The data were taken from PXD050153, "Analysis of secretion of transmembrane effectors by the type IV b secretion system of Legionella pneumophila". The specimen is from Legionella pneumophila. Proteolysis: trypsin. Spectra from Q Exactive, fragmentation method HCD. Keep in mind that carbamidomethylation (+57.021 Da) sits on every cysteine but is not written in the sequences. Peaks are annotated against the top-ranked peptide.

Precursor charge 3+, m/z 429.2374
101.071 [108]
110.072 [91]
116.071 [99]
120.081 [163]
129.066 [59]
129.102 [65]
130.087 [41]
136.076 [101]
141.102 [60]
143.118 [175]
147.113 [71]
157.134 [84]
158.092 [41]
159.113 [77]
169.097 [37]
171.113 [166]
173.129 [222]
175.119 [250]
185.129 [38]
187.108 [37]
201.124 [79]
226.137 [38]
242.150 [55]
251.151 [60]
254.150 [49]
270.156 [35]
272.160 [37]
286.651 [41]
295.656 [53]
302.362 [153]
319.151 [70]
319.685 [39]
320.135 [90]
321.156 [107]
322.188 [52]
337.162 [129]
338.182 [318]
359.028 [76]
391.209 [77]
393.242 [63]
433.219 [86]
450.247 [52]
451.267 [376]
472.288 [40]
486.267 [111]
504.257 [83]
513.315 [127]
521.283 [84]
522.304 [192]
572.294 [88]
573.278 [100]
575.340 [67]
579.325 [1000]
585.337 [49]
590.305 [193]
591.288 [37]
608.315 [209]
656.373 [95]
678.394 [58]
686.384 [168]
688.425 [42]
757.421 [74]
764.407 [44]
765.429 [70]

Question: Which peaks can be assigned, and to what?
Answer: 579.325 is y5 | 451.267 is y3 | 338.182 is y2 | 175.119 is y1 | 608.315 is b6 | 590.305 is b6-H2O | 522.304 is y4 | 337.162 is b3 | 101.071 is a1 | 321.156 is y2-NH3 | 136.076 is immonium Y | 110.072 is immonium H | 320.135 is b3-NH3 | 433.219 is b4-NH3 | 157.134 is internal-LA-CO | 521.283 is b5 | 504.257 is b5-NH3 | 159.113 is internal-SV-CO | 765.429 is y7 | 319.151 is b3-H2O | 251.151 is internal-HL | 129.066 is internal-GA | 678.394 is y6 | 242.150 is internal-GAI | 295.656 is b6-H2O++ | 322.188 is internal-AHL | 450.247 is b4 | 254.150 is internal-LAS-H2O | 764.407 is b8 | 158.092 is y1-NH3 | 185.129 is internal-LA | 226.137 is y3++ | 591.288 is b6-NH3 | 272.160 is internal-LAS | 187.108 is internal-SV | 169.097 is internal-SV-H2O

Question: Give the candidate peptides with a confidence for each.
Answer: QAHLASVGAIYR
Reliability: firm
Other possibilities: n/a

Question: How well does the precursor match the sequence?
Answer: Calculated m/z: 429.2386; error: -2.7 ppm.

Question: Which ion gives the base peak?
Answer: m/z 579.325 is y5: the last 5 residues (GAIYR), charge 1+.

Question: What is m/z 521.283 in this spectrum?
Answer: The identity of the m/z 521.283 peak is b5: the first 5 residues (QAHLA), charge 1+.

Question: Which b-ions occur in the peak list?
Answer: b3, b4, b5, b6 and b8.